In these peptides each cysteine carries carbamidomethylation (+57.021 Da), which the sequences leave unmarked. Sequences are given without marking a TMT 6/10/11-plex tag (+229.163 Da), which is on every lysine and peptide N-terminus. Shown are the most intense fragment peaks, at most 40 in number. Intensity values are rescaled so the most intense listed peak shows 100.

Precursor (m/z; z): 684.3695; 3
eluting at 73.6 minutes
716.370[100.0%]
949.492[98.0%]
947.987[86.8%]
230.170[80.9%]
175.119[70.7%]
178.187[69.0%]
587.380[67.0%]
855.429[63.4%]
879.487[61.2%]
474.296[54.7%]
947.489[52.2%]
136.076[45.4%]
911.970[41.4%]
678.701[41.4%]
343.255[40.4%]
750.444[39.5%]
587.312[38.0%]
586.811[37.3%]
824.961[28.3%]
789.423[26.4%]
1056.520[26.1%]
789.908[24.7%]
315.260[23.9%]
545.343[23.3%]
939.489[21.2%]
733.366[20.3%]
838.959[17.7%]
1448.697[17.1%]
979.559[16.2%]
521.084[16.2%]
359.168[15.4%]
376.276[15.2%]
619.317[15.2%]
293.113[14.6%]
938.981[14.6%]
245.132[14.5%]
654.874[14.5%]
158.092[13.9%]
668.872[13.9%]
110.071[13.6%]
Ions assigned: 175.119 [y(1) +R]; 619.317 [y(6)]; 716.370 [y(7) +P]; 586.811 [y(11)++]; 343.255 [b(1) +L]; 474.296 [b(2) +M]; 587.380 [b(3) +I]; 750.444 [b(4) +Y]; 879.487 [b(5) +E]; 158.092 [y(1)-NH3]; 359.168 [y(3)-NH3]; 1056.520 [y(10)-NH3]; 315.260 [a(1)]; 678.701 [precursor-NH3+++]; 245.132 [internal-MI]; 293.113 [internal-YE]; 136.076 [imm. Y]; 230.170 [tag ion]; 587.312 [y(11)++ isotope]
Rank 1: LMIYEVSNRPSGVSNR (confident, 99%)
Monoisotopic mass: 2050.0832 Da | Explained intensity: 54% | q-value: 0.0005 | From protein: Immunoglobulin lambda variable 2-14 (IGLV2-14, P01704) | Residues: 67-82 | Organism: Homo sapiens | Precursor neutral mass: 2050.087 Da

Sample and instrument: Sample source (organism): Homo sapiens. Proteins were proteolysed with trypsin. Spectra were recorded on Q Exactive using HCD fragmentation.